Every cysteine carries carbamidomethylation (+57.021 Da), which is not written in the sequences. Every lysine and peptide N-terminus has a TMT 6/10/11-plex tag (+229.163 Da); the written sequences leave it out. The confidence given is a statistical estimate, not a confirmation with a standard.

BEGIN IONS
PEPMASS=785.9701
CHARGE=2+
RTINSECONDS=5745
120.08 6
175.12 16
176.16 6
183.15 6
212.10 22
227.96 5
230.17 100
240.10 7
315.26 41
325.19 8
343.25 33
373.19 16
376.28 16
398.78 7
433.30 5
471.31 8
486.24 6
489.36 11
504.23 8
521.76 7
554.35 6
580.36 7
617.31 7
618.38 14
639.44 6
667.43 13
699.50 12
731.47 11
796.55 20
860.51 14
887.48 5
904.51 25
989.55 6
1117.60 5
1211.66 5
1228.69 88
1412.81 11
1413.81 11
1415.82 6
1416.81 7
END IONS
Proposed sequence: IPNIPFQMLLR, 0.90
Modifications: only the fixed ones; Calculated monoisotopic mass: 1569.9268 Da; Bonds covered: 4 of 10; Neutral mass: 1569.926 Da
Annotation:
immonium F	120.08
y1	175.12
cleaved tag	230.17
a1	315.26
PNI internal	325.19
b1	343.25
PFQ internal	373.19
PFQM internal	504.23
b3	554.35
PFQML internal	617.31
a4	639.44
b4	667.43
y7-17	887.48
y7	904.51
y10-17	1211.66
y10	1228.69

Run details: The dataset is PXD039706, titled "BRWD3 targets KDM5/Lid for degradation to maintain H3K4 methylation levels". Taxon: Drosophila melanogaster. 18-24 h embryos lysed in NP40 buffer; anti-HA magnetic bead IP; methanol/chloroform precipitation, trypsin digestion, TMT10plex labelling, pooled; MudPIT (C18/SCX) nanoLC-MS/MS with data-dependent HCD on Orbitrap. Conditions of this sample: material: embryos; time: 18-24 h after egg laying; extract: anti-HA immunoprecipitation; mixed conditions: BRWD3-HA IP and Oregon-R control IP, 3 replicates each. Proteins were digested with trypsin. Spectra from Orbitrap Fusion, fragmentation method HCD.